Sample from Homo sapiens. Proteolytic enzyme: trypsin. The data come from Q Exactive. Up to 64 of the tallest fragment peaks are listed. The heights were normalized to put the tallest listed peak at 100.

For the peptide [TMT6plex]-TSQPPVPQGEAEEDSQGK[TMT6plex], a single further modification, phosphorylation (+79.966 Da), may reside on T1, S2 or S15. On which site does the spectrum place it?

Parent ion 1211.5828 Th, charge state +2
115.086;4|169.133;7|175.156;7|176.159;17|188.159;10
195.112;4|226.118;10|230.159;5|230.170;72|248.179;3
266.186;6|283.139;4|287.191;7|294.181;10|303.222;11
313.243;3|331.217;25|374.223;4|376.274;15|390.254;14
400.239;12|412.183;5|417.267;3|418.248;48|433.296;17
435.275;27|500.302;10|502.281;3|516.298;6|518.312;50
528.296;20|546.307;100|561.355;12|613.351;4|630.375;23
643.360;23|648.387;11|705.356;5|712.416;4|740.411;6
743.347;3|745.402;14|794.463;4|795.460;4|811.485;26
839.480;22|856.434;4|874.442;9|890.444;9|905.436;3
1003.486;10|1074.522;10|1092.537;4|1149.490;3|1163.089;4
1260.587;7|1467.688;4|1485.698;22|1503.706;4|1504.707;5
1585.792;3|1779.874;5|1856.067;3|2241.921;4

b2 at 418.248, b3 at 546.307 and b4 at 643.360: consistent with S15, not with S2. The modification must be on S15, not on T1, to fit b1 at 331.217, b2 at 418.248 and b3 at 546.307. Modified at S15: [TMT6plex]-TSQPPVPQGEAEEDS[Phospho]QGK[TMT6plex].

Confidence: 99%
Peak identities: y1 +K[TMT6plex] 376.27, y2 +G 433.30, y3 +Q 561.36, b1 +[TMT6plex]-T 331.22, b2 +S 418.25, b3 +Q 546.31, b4 +P 643.36, b5 +P 740.41, b6 +V 839.48, y4-H3PO4 630.38, y5-H3PO4 745.40, y6-H3PO4 874.44, y7-H3PO4 1003.49, y8-H3PO4 1074.52, y10-H3PO4 1260.59, y12-H3PO4 1485.70, y12-H3PO4++ 743.35, b2-H2O 400.24, b3-H2O 528.30, a1 303.22, a2 390.25, a3 518.31, a5 712.42, a6 811.49, PP internal 195.11, QP internal 226.12, PQG internal 283.14, PPV internal 294.18, PQGE internal 412.18, cleaved tag 230.17